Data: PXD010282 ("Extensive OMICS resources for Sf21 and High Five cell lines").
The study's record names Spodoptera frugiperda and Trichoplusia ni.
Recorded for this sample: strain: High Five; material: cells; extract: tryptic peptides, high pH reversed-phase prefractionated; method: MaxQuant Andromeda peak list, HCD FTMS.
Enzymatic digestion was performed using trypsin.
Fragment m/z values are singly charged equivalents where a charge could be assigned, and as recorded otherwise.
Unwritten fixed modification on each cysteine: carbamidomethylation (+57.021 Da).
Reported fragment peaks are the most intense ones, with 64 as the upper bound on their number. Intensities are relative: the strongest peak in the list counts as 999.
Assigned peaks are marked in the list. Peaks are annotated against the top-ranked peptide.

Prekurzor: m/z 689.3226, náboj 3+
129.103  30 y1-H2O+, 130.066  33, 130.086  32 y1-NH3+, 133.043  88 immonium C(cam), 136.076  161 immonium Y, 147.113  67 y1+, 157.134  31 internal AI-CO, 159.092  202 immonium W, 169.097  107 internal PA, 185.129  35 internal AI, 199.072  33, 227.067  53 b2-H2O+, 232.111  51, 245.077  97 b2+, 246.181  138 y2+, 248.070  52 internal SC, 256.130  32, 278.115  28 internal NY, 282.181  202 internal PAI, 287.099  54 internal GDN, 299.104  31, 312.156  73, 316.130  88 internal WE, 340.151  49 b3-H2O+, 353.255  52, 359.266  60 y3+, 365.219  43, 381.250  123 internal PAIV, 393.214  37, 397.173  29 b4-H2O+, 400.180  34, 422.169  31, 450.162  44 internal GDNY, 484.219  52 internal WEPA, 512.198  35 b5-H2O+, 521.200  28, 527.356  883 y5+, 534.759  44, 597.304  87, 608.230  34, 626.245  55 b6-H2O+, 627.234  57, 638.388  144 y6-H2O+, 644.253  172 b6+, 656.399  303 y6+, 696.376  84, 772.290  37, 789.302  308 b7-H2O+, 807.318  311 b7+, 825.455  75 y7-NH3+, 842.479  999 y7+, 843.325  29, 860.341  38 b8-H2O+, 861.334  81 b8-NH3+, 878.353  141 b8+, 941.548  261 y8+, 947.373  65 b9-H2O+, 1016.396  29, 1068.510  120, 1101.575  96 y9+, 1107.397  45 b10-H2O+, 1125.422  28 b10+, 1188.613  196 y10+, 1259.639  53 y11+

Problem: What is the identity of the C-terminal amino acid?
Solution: Lysine [K].

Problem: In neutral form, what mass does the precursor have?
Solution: The expression (m/z − 1.00728) × 3 evaluates to 2064.946 Da.

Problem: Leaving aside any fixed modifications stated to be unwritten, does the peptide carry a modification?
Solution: No, none to report.

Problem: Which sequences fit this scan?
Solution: EDIGDNYASCVWEPAIVK (high)

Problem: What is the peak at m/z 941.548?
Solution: The peak at m/z 941.548 belongs to y8+, i.e. the last 8 residues (VWEPAIVK), charge 1+.

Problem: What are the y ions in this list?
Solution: y1, y2, y3, y5, y6, y7, y8, y9, y10 and y11.